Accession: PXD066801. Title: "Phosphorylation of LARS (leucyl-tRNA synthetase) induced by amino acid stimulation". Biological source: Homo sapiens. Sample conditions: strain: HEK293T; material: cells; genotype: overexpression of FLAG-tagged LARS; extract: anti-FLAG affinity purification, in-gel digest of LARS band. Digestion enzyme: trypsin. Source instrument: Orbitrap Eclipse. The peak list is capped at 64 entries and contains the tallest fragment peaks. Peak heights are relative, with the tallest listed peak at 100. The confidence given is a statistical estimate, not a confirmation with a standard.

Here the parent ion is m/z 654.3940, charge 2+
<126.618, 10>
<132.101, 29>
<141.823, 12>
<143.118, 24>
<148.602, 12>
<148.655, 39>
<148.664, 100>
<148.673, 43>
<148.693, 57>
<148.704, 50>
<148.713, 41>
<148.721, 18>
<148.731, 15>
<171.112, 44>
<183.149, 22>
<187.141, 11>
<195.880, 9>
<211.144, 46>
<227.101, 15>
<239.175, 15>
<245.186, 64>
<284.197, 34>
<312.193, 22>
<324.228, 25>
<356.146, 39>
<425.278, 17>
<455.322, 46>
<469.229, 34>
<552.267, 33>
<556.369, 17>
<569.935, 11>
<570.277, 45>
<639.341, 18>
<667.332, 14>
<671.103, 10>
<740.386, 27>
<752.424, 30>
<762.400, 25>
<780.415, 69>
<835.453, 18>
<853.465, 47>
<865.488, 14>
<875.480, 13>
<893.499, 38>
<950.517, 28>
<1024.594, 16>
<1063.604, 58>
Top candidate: GLLPEELTPLIL - almost certain, 99%
PTMs: none
Formula: C62H106N12O18
Mass error: -1.0 ppm
Cleavages seen: 8 of 11
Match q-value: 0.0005
From protein: Electron transfer flavoprotein subunit alpha, mitochondrial (ETFA, P13804)
Location: 86-97
Measured neutral mass: 1306.773 Da
Peptide ends: one end was not made by the enzyme
Residues the ladder does not order: G1-L2, P4-E6
Peak identities: 132.101: y(1); 143.118: a(2); 171.112: b(2); 245.186: y(2); 284.197: b(3); 312.193: int(LTP); 324.228: int(LLP); 356.146: int(PEE); 425.278: int(LTPL); 455.322: y(4); 469.229: int(LPEE); 556.369: y(5); 570.277: int(PEELT); 639.341: b(6); 667.332: int(PEELTP); 752.424: b(7); 835.453: b(8)-H2O; 853.465: b(8); 950.517: b(9); 1024.594: y(9); 1063.604: b(10)